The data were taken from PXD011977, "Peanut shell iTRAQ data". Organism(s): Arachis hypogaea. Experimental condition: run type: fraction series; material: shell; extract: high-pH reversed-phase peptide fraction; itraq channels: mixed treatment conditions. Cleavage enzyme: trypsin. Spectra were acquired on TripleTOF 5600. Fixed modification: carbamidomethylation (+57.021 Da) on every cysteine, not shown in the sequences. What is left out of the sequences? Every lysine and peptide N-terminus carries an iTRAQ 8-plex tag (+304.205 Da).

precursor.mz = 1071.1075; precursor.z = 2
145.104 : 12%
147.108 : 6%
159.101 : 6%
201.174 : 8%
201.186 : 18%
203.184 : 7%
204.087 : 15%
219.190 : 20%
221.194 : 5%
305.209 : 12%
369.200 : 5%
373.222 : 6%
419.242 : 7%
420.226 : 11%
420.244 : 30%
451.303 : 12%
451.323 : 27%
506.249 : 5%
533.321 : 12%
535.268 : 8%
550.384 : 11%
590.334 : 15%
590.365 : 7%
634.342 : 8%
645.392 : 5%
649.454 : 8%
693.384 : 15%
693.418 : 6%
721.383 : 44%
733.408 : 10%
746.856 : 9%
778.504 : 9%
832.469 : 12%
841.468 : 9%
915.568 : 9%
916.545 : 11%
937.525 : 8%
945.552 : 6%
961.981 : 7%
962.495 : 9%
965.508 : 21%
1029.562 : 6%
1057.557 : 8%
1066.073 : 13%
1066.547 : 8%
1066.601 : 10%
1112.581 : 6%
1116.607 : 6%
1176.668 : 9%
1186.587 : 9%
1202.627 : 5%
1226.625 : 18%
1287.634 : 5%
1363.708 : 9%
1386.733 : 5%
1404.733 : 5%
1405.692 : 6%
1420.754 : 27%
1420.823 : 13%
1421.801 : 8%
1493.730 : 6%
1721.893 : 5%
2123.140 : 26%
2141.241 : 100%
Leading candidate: DLGMPFFNHEVVK
Confidence in the match: near certain
Molecular formula: C85[13C]14H153N23[15N]2O25S; Mass error: +18.9 ppm; Matched intensity: 29%; Bond coverage: 11 of 12; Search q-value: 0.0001; Order not fixed by the main ion series: P5-F6
Interpreted peaks: 721.383 b4 | 420.244 b1 | 451.323 y1 | 965.508 b6 | 1226.625 b8 | 590.334 b3 | 533.321 b2 | 550.384 y2 | 746.856 b10^2+ | 778.504 y4 | 915.568 y5 | 1176.668 y7 | 649.454 y3 | 1112.581 b7